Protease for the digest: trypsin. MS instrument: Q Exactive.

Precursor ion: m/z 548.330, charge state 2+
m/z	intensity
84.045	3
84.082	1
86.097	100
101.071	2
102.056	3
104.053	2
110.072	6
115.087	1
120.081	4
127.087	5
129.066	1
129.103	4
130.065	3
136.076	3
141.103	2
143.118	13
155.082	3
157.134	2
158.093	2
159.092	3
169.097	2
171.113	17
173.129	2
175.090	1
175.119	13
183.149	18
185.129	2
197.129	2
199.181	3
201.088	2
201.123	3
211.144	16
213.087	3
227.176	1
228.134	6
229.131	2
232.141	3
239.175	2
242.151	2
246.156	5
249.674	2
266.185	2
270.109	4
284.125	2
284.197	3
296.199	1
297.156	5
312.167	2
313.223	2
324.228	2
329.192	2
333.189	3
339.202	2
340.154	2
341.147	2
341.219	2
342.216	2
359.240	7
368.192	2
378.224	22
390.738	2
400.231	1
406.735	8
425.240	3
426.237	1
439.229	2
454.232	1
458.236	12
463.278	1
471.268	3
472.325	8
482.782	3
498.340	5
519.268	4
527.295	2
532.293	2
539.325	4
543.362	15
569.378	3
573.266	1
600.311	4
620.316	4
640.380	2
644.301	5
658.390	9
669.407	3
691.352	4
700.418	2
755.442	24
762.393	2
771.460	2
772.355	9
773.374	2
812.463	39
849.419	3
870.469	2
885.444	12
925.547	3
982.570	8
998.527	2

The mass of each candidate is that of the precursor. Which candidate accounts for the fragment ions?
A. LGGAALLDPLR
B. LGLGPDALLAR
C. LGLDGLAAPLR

The answer is B.

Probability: 0.99
Annotated peaks:
| m/z | ion |
|---|---|
| 175.12 | y1 +R |
| 246.16 | y2 +A |
| 359.24 | y3 +L |
| 472.33 | y4 +L |
| 543.36 | y5 +A |
| 658.39 | y6 +D |
| 755.44 | y7 +P |
| 378.22 | y7++ |
| 812.46 | y8 +G |
| 406.74 | y8++ |
| 925.55 | y9 +L |
| 463.28 | y9++ |
| 982.57 | y10 +G |
| 171.11 | b2 +LG |
| 284.20 | b3 +L |
| 341.22 | b4 +G |
| 158.09 | y1-NH3 |
| 229.13 | y2-NH3 |
| 342.22 | y3-NH3 |
| 640.38 | y6-H2O |
| 482.78 | y10-H2O++ |
| 266.19 | b3-H2O |
| 143.12 | a2 |
| 313.22 | a4 |
| 539.33 | prec-H2O++ |
| 127.09 | internal-GP-CO |
| 155.08 | internal-GP |
| 157.13 | internal-AL-CO |
| 185.13 | internal-AL |
| 199.18 | internal-LL-CO |
| 213.09 | internal-PD |
| 227.18 | internal-LL |
| 228.13 | internal-GLG |
| 270.11 | internal-GPD |
| 284.13 | internal-PDA |
| 341.15 | internal-GPDA |
| 86.10 | imm L/I |